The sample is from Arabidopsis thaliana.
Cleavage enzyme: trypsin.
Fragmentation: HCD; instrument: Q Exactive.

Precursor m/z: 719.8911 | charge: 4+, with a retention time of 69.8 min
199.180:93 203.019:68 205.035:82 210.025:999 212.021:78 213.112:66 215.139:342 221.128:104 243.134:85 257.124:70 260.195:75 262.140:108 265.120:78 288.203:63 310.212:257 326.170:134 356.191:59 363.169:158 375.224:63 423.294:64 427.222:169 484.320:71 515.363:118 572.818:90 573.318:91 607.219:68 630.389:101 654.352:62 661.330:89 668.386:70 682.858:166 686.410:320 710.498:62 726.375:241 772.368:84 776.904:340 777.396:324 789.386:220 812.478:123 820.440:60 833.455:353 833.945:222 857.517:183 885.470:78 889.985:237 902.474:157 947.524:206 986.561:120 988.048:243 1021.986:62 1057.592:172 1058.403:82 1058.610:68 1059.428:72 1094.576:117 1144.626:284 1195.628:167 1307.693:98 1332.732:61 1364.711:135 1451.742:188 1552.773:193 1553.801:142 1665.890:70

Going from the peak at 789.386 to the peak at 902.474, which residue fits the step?
Gap 113.088: leucine or isoleucine (L/I), residue mass 113.084.

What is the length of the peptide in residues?
Residues: 28.

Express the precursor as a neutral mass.
2875.535 Da, from (m/z − 1.00728) × 4.

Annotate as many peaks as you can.
288.203 (y2+ +LR); 515.363 (y4+ +KV); 630.389 (y5+ +D); 857.517 (y7+ +NI); 986.561 (y8+ +E); 1057.592 (y9+ +A); 1144.626 (y10+ +S); 572.818 (y10++); 1307.693 (y11+ +Y); 654.352 (y11++); 1364.711 (y12+ +G); 682.858 (y12++); 1451.742 (y13+ +S); 726.375 (y13++); 1552.773 (y14+ +T); 776.904 (y14++); 1665.890 (y15+ +I); 833.455 (y15++); 889.985 (y16++ +I); 988.048 (y18++ +PV); 356.191 (b4+); 427.222 (b5+ +A); 661.330 (b7+ +AY); 789.386 (b9+ +AG); 902.474 (b10+ +I); 772.368 (b9-NH3+); 215.139 (int(IT)); 257.124 (int(NAA)); 310.212 (int(IPV)); 423.294 (int(IPVI)); 573.318 (y10++ isotope)

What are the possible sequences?
AAVNAAYAGIPVIITSGYSAENIDKVLR, secure, 99%

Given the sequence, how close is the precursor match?
The theoretical value, m/z 719.8934, yields a relative error of -3.1 ppm.

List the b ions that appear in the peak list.
b4, b5, b7, b9 and b10.